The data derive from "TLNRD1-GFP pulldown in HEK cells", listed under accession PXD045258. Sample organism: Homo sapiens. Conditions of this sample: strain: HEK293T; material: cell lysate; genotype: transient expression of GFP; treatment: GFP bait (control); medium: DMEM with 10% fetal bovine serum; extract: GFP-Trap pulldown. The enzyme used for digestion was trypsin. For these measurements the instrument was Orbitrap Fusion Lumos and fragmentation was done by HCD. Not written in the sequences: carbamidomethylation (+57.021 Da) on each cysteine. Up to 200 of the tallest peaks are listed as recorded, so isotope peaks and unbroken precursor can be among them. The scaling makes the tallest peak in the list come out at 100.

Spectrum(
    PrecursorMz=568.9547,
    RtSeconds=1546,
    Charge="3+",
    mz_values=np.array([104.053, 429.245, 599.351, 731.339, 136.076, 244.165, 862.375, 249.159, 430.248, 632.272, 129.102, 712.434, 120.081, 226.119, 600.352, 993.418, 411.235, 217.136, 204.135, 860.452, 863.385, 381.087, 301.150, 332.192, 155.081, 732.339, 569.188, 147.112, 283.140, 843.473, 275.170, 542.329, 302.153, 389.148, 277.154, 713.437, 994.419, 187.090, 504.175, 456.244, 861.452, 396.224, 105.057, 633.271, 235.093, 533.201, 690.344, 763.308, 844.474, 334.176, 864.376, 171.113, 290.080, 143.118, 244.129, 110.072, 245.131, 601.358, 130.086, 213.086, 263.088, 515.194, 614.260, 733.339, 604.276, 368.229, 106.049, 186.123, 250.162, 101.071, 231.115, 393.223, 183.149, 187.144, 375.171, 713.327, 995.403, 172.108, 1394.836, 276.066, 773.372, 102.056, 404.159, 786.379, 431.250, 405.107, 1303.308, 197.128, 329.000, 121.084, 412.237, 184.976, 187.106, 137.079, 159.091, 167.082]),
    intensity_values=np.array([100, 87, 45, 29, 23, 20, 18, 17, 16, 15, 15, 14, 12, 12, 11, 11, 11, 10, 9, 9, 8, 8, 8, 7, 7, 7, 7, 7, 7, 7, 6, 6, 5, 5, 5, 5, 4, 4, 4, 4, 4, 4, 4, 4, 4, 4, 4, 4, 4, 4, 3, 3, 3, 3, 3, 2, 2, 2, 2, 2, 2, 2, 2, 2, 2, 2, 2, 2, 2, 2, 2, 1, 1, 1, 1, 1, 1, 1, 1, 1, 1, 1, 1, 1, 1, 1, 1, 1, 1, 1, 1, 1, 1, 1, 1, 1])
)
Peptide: KDCEVVMMIGLPGAGK
Probability correct: 0.99
Elemental formula: C72H125N19O22S3; Monoisotopic mass: 1703.8409 Da; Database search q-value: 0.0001; Protein: Heterogeneous nuclear ribonucleoprotein U (HNRNPU, Q00839); Location: 495-510; Observed mass: 1703.842 Da
Peak labels: 104.053 (imm M), 429.245 (y5+), 599.351 (y7+), 731.339 (b6+), 862.375 (b7+), 430.248 (y5+ iso1), 632.272 (b5+), 129.102 (y1-H2O+), 712.434 (y8+), 226.119 (b2-H2O+), 600.352 (y7+ iso1), 993.418 (b8+), 217.136 (int. MI-CO), 204.135 (y2+), 863.385 (b7+ iso1), 332.192 (y4+), 155.081 (int. PG), 732.339 (b6+ iso1), 147.112 (y1+), 283.140 (int. PGAG), 843.473 (y9+), 275.170 (y3+), 542.329 (y6+), 302.153 (int. MIG), 389.148 (int. CEV), 713.437 (y8+ iso1), 994.419 (b8+ iso1), 504.175 (int. DCEV), 105.057 (imm M iso1), 633.271 (b5+ iso1), 235.093 (int. MM-CO), 533.201 (b4+), 844.474 (y9+ iso1), 171.113 (int. IG), 290.080 (int. CE), 143.118 (int. IG-CO), 244.129 (b2+), 245.131 (int. MI), 601.358 (y7+ iso2), 130.086 (y1-NH3+), 263.088 (int. MM), 515.194 (b4-H2O+), 614.260 (b5-H2O+), 733.339 (b6+ iso2), 604.276 (a5+), 186.123 (y2-H2O+), 231.115 (int. VM), 713.327 (b6-H2O+), 276.066 (int. DC), 102.056 (imm E), 404.159 (b3+), 431.250 (y5+ iso2), 405.107 (int. DCE), 187.106 (y2-NH3+)